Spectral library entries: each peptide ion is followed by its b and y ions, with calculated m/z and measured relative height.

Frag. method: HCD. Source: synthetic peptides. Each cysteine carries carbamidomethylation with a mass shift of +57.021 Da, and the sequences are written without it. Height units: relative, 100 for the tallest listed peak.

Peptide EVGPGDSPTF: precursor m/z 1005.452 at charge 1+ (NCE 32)
267.134 25 y2
286.140 5 b3
364.187 100 y3
451.219 25 y4
555.241 9 b6
642.273 18 b7
720.320 58 y7
777.341 63 y8

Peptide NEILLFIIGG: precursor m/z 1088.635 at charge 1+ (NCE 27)
244.093 17 b2
246.145 4 y3
357.177 64 b3
470.261 76 b4
506.297 3 y5
583.345 63 b5
730.413 100 b6
843.497 52 b7
956.582 8 b8
1013.603 7 b9

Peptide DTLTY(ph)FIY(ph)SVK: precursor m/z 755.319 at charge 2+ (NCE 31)
147.113 54 y1
217.082 44 b2
330.166 9 b3
333.213 29 y3
576.243 39 y4
590.740 29 y8++
647.282 40 y9++
689.327 45 y5
836.395 84 y6
1079.425 78 y7
1180.473 100 y8
1293.557 13 y9

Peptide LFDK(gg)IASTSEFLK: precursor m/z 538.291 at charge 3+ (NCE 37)
147.113 37 y1
204.136 3 y3++
260.197 36 y2
261.160 52 b2
309.666 4 b4++
376.187 15 b3
407.265 48 y3
536.308 22 y4
618.325 35 b4
623.340 65 y5
724.388 48 y6
731.409 16 b5
802.446 5 b6
811.420 100 y7
882.457 83 y8
995.541 27 y9

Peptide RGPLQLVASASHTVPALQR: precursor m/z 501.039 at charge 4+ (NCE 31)
175.119 27 y1
214.130 10 b2
276.666 27 b5++
292.679 8 y5++
303.178 5 y2
333.208 15 b6++
382.742 5 b7++
424.267 41 b4
461.267 15 y8++
461.777 3 b9++
473.269 6 b14+++
487.299 7 y4
504.783 5 y9++
540.301 12 y10++
552.325 85 b5
583.817 41 y11++
584.352 77 y5
609.341 8 b12++
619.336 100 y12++
659.865 16 b13++
665.409 66 b6
668.870 48 y13++
683.420 15 y6
725.412 24 y14++
764.478 7 b7
784.468 26 y7
921.526 10 y8
922.547 5 b9
1008.559 6 y9

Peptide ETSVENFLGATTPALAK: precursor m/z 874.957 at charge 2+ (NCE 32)
147.113 7 y1
218.150 18 y2
231.098 8 b2
318.130 12 b3
331.234 13 y3
402.271 3 y4
417.198 7 b4
499.324 100 y5
546.241 4 b5
600.372 17 y6
660.284 3 b6
701.419 26 y7
772.456 17 y8
807.352 4 b7
829.478 95 y9
942.562 56 y10
1089.630 22 y11
1203.673 22 y12
1332.716 16 y13

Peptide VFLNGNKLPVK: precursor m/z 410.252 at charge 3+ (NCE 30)
147.113 40 y1
172.121 1 y3++
246.181 15 y2
247.144 36 b2
343.234 100 y3
349.732 2 y6++
360.228 3 b3
378.242 7 y7++
456.318 28 y4
491.806 10 y9++
531.293 2 b5
565.340 2 y10++
698.456 9 y6
755.477 8 y7
773.430 3 b7
869.520 50 y8
982.604 4 y9